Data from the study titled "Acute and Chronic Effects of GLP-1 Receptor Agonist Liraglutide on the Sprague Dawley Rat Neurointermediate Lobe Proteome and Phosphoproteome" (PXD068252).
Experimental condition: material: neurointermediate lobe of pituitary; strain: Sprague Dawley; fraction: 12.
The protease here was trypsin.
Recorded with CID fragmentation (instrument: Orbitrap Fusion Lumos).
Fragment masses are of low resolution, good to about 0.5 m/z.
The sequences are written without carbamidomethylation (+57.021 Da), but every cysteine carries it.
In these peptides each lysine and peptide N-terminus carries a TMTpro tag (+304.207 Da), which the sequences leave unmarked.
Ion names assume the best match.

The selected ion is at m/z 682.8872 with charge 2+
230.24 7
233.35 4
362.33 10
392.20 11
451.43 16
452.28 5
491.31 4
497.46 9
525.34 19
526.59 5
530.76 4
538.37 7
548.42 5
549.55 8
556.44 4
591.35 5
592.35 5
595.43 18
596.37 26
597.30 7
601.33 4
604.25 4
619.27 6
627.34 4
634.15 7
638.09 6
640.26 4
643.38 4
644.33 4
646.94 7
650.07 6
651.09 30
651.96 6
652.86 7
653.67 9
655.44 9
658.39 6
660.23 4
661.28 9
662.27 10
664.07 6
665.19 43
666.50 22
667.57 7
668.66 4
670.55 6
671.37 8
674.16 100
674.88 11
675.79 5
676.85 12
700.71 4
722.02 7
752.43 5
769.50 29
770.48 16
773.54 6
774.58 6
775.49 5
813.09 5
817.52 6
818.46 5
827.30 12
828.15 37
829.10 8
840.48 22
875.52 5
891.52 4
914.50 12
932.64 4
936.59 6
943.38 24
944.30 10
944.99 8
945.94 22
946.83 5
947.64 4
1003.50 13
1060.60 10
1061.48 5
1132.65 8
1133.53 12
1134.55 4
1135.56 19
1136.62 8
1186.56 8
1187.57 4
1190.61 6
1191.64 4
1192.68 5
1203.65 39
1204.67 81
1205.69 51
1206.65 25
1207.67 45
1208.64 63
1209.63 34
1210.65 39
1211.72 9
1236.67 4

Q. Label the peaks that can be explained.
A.
- parent-H2O(2+), 674.16
- y5, 769.50
- b3, 596.37
- y6, 840.48
- b2, 525.34
- y3, 595.43
- y1, 451.43
- b5, 770.48
- y7, 1003.50
- b7, 914.50
- b1, 362.33
- a4, 655.44
- a2, 497.46
- y2, 538.37
- b3 iso1, 597.30
- y1 iso1, 452.28

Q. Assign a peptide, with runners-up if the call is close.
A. GYASSGSK (0.98)

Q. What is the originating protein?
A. Serine and arginine rich splicing factor 12 (Srsf12, A0A8I6A854), residues 347 to 354; it is shared, with other genes numbering 1.

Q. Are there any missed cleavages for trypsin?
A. Count: 0.

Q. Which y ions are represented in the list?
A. y1, y2, y3, y5, y6 and y7.